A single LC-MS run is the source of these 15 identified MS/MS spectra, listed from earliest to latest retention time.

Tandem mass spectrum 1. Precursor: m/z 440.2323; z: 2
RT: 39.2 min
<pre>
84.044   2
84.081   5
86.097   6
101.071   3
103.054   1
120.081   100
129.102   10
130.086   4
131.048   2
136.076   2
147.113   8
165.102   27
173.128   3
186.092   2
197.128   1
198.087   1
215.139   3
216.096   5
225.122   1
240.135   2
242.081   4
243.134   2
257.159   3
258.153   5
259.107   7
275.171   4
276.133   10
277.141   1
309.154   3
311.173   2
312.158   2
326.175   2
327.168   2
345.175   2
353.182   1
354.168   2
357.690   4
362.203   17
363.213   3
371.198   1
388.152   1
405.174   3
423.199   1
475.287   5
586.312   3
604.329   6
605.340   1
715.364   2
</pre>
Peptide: FQEISQK 99%
Source protein: Amino acid ABC transporter, amino acid-binding protein (aatB, A0A0H2ZLG0) | Organism: Streptococcus pneumoniae
Ion assignments:
120.08 F immonium
362.20 y3
129.10 y1-18
276.13 b2
147.11 y1
259.11 b2-17
86.10 L/I immonium
604.33 y5
216.10 int. SQ
84.08 K-17 immonium
475.29 y4
275.17 y2
357.69 y6-18^2
130.09 y1-17
215.14 int. EI-28
101.07 Q immonium
257.16 y2-18
586.31 y5-18
405.17 b3
715.36 y6-17
345.18 y3-17
84.04 E-18 immonium
243.13 int. EI
198.09 int. SQ-18
388.15 b3-17
225.12 int. EI-18

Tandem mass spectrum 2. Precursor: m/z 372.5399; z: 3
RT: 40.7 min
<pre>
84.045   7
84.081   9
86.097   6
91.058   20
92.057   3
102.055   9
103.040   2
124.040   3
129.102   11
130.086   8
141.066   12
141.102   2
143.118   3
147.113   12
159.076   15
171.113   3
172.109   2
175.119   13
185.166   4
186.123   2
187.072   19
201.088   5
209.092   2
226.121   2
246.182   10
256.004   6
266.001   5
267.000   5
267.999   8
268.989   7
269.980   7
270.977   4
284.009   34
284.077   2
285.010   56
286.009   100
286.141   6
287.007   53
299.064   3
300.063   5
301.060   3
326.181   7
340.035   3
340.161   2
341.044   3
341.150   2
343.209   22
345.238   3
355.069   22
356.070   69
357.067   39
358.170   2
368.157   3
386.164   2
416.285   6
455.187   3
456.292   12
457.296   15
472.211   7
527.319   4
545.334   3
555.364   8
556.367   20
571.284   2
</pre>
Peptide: NKDNVEAVVK 90%
Source protein: Large ribosomal subunit protein uL2 (rplB, Q04MN3) | Organism: Streptococcus pneumoniae
Ion assignments:
147.11 y1
129.10 y1-18
246.18 y2
84.08 K-17 immonium
102.06 E immonium
130.09 y1-17
472.21 b4
84.05 E-18 immonium
416.29 y4
286.14 b5^2
527.32 y5-18
545.33 y5
455.19 b4-17
226.12 b2-17
571.28 b5
358.17 b3
340.16 b3-18
341.15 b3-17

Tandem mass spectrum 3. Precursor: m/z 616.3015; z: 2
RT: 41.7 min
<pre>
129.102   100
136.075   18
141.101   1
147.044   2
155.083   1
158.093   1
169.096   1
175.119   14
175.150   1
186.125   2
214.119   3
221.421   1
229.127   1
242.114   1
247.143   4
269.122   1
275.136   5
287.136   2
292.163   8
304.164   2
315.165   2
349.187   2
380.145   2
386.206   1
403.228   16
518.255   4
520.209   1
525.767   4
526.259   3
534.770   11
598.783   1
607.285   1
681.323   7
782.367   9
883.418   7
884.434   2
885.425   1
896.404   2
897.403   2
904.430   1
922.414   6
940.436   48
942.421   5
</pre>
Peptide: YKGTTYDVER 99%
Ion assignments:
940.44 y8
136.08 Y immonium
403.23 y3
175.12 y1
534.77 y9^2
782.37 y6
292.16 b2
681.32 y5
883.42 y7
922.41 y8-18
275.14 b2-17
518.26 y4
525.77 y9-18^2
526.26 y9-17^2
380.15 int. TYD
304.16 y2
349.19 b3
186.13 int. KG
287.14 y2-17
386.21 y3-17
158.09 y1-17

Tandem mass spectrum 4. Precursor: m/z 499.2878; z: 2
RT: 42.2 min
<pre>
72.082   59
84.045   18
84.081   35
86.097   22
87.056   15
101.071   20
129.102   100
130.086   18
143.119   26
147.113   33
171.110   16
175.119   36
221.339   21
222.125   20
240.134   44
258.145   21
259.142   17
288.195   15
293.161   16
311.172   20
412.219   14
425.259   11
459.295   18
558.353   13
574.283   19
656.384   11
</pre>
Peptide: [-17.0265]-QKAEVLAQK 99%
Source protein: ATP synthase subunit b (atpF, Q04HT5) | Organism: Streptococcus pneumoniae
Ion assignments:
129.10 y1-18
72.08 V immonium
240.13 b2
84.08 K-17 immonium
147.11 y1
86.10 L/I immonium
258.15 y2-17
311.17 b3
222.13 b2-18
101.07 Q immonium
130.09 y1-17
84.05 a1
459.30 y4
293.16 b3-18
558.35 y5

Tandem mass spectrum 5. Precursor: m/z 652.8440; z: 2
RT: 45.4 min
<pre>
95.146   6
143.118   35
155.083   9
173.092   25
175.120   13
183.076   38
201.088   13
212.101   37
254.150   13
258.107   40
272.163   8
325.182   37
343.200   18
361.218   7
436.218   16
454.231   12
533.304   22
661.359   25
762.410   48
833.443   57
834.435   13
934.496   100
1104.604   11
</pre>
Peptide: EAGITATQATVSR 99%
Source protein: Arginine repressor (ahrC, A0A0B7LNR7) | Organism: Streptococcus pneumoniae
Ion assignments:
934.50 y9
833.44 y8
762.41 y7
258.11 b3
183.08 b2-18
173.09 a2
661.36 y6
533.30 y5
343.20 int. AGIT
254.15 int. GIT-18
175.12 y1
201.09 b2
454.23 b5-18
1104.60 y11
272.16 int. GIT
361.22 y3

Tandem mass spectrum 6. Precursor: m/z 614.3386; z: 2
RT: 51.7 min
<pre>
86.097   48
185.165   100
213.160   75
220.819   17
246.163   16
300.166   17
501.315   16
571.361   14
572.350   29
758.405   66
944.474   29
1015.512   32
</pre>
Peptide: VLAGEGEAAIAAR 90%
Source protein: LysM domain-containing protein (SPD_1429, A0A0H2ZPH5) | Organism: Streptococcus pneumoniae
Ion assignments:
185.17 a2
213.16 b2
758.41 y8
86.10 L/I immonium
1015.51 y11
572.35 y6
944.47 y10
300.17 y3-17
501.32 y5

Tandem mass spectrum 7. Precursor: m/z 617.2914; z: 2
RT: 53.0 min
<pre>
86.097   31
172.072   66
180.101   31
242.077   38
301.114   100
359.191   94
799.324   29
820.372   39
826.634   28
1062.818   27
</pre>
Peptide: NGEIAEFNPDK 90%
Source protein: ATP-cone domain-containing protein (SPD_0680, A0A0H2ZMP4) | Organism: Streptococcus pneumoniae
Ion assignments:
301.11 b3
359.19 y3
172.07 b2
820.37 y7
86.10 L/I immonium

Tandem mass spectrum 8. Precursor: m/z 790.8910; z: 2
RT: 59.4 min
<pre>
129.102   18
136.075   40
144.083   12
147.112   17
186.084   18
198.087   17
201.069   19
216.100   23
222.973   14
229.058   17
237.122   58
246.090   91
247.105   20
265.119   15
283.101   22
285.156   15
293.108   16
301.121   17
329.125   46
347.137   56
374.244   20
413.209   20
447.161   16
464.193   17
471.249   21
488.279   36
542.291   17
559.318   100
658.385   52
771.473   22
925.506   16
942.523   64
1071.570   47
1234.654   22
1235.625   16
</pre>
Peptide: MNTYEGNLVANNIK 99%
Source protein: 6,7-dimethyl-8-ribityllumazine synthase (ribH, Q04MR3) | Organism: Streptococcus pneumoniae
Ion assignments:
559.32 y5
246.09 b2
942.52 y9
237.12 int. TY-28
347.14 b3
658.39 y6
1071.57 y10
329.13 b3-18
136.08 Y immonium
488.28 y4
771.47 y7
1234.65 y11
471.25 y4-17
247.11 int. TY-18
374.24 y3
129.10 y1-18
147.11 y1
542.29 y5-17
925.51 y9-17
265.12 int. TY
285.16 int. GNL

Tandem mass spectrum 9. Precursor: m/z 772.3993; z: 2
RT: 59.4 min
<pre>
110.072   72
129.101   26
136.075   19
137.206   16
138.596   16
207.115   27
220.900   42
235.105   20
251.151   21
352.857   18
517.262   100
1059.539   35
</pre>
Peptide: AYIHWDKLPEGSK 90%
Source protein: PTS system, mannose/fructose/sorbose family protein, IID component (SPD_0262, A0A0H2ZQN6) | Organism: Streptococcus pneumoniae
Ion assignments:
517.26 y5
110.07 H immonium
1059.54 y9
207.12 a2
129.10 y1-18
251.15 int. IH
235.11 b2
136.08 Y immonium

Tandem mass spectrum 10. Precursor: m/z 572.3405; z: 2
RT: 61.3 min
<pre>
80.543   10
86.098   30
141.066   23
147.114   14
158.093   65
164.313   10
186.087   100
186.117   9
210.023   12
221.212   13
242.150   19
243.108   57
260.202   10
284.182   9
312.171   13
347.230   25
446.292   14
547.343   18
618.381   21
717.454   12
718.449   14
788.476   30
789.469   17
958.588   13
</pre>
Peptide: NAGLAVATVSLK 99%
Source protein: Amino acid ABC transporter, amino acid-binding protein (SPD_1226, A0A0H2ZQB5) | Organism: Streptococcus pneumoniae
Ion assignments:
186.09 b2
158.09 a2
243.11 b3
788.48 y8
86.10 L/I immonium
347.23 y3
618.38 y6
242.15 int. AGL
547.34 y5
147.11 y1
446.29 y4
958.59 y10
717.45 y7
260.20 y2

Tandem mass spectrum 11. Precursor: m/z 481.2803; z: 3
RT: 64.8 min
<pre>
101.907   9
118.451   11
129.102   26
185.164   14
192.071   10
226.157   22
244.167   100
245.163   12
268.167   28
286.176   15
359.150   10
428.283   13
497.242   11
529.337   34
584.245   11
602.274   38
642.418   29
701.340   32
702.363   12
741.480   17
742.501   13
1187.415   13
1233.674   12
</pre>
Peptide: DKGTEAVVLTALPK 90%
Source protein: Large ribosomal subunit protein uL24 (rplX, Q04MM5) | Organism: Streptococcus pneumoniae
Ion assignments:
244.17 y2
602.27 b6
529.34 y5
701.34 b7
642.42 y6
129.10 y1-18
741.48 y7
286.18 int. LTA
428.28 y4

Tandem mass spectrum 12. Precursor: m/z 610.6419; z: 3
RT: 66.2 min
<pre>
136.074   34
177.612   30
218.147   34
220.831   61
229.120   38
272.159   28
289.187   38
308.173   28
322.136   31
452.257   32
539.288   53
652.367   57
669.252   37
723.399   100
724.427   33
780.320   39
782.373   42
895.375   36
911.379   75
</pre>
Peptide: IDAVHMDEPVALSYAAK 99%
Source protein: Amino acid ABC transporter, amino acid-binding protein (SP_1394, A0A0H2UQR1) | Organism: Streptococcus pneumoniae
Ion assignments:
723.40 y7
911.38 b8
652.37 y6
539.29 y5
229.12 b2
289.19 y3
218.15 y2
136.07 Y immonium
452.26 y4
272.16 a3
308.17 int. AVH

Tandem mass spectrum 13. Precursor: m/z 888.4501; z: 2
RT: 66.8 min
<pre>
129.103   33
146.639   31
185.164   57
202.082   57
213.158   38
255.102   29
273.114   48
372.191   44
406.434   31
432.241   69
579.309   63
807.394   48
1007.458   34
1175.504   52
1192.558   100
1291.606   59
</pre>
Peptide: VLNSAVANAENNFGLDK 90%
Source protein: Large ribosomal subunit protein uL22 (rplV, Q04MN1) | Organism: Streptococcus pneumoniae
Ion assignments:
1192.56 y11
432.24 y4
579.31 y5
1291.61 y12
202.08 int. NS
185.16 a2
807.39 y7
213.16 b2
129.10 y1-18

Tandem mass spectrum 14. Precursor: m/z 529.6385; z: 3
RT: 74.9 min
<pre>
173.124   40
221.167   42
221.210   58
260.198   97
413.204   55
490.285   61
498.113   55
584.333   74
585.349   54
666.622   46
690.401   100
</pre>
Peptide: KAIVDGLAESITELK 90%
Source protein: Hypersensitive-induced reaction protein 4 (SPD_1984, A0A0H2ZQC2) | Organism: Streptococcus pneumoniae
Ion assignments:
690.40 y6
260.20 y2
584.33 b6
490.29 y4
585.35 y5-18

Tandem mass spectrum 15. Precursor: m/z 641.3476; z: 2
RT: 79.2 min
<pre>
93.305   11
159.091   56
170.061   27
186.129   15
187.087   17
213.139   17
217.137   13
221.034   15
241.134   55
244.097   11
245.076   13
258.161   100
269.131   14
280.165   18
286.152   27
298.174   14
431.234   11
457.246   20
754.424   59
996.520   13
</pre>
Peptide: WVEIPTVFYK 90%
Source protein: Pyrrolidone-carboxylate peptidase (pcp, Q04L55) | Organism: Streptococcus pneumoniae
Ion assignments:
258.16 a2
754.42 y6
159.09 W immonium
286.15 b2
457.25 y3
280.17 int. PTV-18
298.17 int. PTV

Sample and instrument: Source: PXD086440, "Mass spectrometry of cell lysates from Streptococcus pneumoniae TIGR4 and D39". Species in the dataset: Streptococcus pneumoniae TIGR4 and Streptococcus pneumoniae D39. Proteolysis: trypsin. Instrument: Q Exactive HF (fragmentation by HCD).